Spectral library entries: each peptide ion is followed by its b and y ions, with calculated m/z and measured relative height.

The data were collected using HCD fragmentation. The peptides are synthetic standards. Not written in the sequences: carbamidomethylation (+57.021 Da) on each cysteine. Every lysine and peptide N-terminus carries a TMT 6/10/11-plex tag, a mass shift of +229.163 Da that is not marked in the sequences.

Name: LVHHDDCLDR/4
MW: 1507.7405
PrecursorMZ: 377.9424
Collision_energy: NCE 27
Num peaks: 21
175.119 400 y1
202.119 30 y3(2+)
239.485 10 b4(3+)
277.827 40 b5(3+)
282.134 20 y4(2+)
290.146 999 y2
316.170 310 b6(3+)
343.254 110 b1
358.724 130 b4(2+)
369.513 10 b7(3+)
403.230 410 y3
416.237 350 b5(2+)
442.323 110 b2
465.690 10 y7(2+)
473.751 949 b6(2+)
534.220 20 y8(2+)
553.766 330 b7(2+)
563.261 90 y4
579.382 300 b3
678.288 10 y5
716.440 10 b4

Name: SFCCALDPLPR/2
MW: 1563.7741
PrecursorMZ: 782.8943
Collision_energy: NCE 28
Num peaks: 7
272.172 20 y2
317.202 20 b1
464.271 10 b2
482.309 999 y4
855.369 20 b5
968.453 10 b6
1083.480 410 b7

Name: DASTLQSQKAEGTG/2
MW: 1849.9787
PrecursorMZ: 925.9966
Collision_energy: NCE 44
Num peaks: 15
345.197 999 b1
416.234 400 b2
503.266 519 b3
604.314 599 b4
709.406 90 b9(2+)
717.398 310 b5
744.925 20 b10(2+)
791.446 100 y6
809.446 50 b11(2+)
845.457 260 b6
919.505 30 y7
932.489 100 b7
1006.537 80 y8
1060.547 80 b8
1134.595 40 y9

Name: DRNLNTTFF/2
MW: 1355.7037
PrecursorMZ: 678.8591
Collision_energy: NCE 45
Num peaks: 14
166.086 749 y1
313.155 395 y2
345.197 853 b1
364.716 187 b4(2+)
421.738 999 b5(2+)
472.262 312 b6(2+)
501.298 375 b2
522.785 166 b7(2+)
615.341 187 b3
728.425 166 b4
742.377 42 y6
842.468 250 b5
943.516 62 b6
1012.521 62 y8

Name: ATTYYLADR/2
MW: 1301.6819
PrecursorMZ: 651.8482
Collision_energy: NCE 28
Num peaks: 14
175.119 999 y1
290.146 20 y2
301.207 170 b1
361.183 30 y3
402.255 80 b2
474.267 20 y4
503.303 50 b3
666.366 130 b4
800.394 30 y6
829.429 130 b5
942.513 80 b6
1002.489 80 y8
1013.551 40 b7
1128.578 270 b8